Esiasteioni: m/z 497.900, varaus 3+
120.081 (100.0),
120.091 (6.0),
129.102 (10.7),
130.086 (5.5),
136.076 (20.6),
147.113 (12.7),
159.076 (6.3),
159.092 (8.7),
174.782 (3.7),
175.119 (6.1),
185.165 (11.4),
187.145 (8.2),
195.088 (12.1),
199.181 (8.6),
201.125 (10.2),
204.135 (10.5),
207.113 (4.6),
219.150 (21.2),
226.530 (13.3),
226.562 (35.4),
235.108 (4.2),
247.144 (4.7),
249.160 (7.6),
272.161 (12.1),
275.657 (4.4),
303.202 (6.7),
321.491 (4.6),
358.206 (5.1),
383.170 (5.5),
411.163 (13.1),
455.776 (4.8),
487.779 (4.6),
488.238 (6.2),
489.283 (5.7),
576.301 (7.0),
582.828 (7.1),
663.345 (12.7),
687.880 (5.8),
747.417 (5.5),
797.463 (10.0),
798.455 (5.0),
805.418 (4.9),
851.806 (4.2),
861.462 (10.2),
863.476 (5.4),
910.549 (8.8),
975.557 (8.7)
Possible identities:
#1 GHDTPSSFSSWVGK (confidence 99%)
PTMs: none; Formula: C66H94N18O22; Calculated mass: 1490.6790 Da; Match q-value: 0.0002; Precursor neutral mass: 1490.678 Da; Order not fixed by the main ion series: G1-H2, D3-T4, P5-F8
Peaks accounted for: 147.113 is y1, 204.135 is y2, 303.202 is y3, 489.283 is y4, 663.345 is y6, 195.088 is b2, 411.163 is b4, 129.102 is y1-H2O, 130.086 is y1-NH3, 383.170 is a4, 120.081 is imm F, 159.092 is imm W

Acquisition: This sample is of Fomitopsis pinicola origin. The protease used was trypsin. What were the spectra measured on? Orbitrap Exploris 480.